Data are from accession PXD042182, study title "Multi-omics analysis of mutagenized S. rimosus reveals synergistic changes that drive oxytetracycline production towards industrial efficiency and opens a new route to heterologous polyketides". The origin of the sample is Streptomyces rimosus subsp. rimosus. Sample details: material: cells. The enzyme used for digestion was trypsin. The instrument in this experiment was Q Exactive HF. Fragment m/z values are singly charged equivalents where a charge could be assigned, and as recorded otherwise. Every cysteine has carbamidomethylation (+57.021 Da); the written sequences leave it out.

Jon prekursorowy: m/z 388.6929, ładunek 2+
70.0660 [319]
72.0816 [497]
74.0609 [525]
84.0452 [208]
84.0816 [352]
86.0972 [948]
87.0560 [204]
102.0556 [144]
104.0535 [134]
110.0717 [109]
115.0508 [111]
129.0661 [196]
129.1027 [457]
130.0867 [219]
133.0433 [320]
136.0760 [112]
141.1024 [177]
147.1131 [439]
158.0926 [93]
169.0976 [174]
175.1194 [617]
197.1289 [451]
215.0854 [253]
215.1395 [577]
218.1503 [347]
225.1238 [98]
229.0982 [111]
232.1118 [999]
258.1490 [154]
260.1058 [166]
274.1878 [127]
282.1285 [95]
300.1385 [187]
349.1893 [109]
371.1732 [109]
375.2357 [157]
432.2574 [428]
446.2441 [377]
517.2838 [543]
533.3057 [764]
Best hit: CVAPMAK
How sure: 99%
Monoisotopic mass: 775.3721 Da; Precursor error: -1.1 ppm; Intensity explained: 45%; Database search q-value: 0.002; Protein: Glyceraldehyde-3-phosphate dehydrogenase 2 (gap2, A0ABY3Z951); Protein positions: 157-163; Precursor neutral mass: 775.371 Da; Stretches of unproven order: C1-V2
Peaks accounted for: 70.0660 is imm P | 72.0816 is imm V | 84.0816 is imm K-17 | 104.0535 is imm M | 129.1027 is y1-18 | 130.0867 is y1-17 | 133.0433 is a1 | 147.1131 is y1 | 218.1503 is y2 | 232.1118 is a2 | 260.1058 is b2 | 300.1385 is int. APM | 349.1893 is y3 | 371.1732 is int. APMA | 446.2441 is y4 | 517.2838 is y5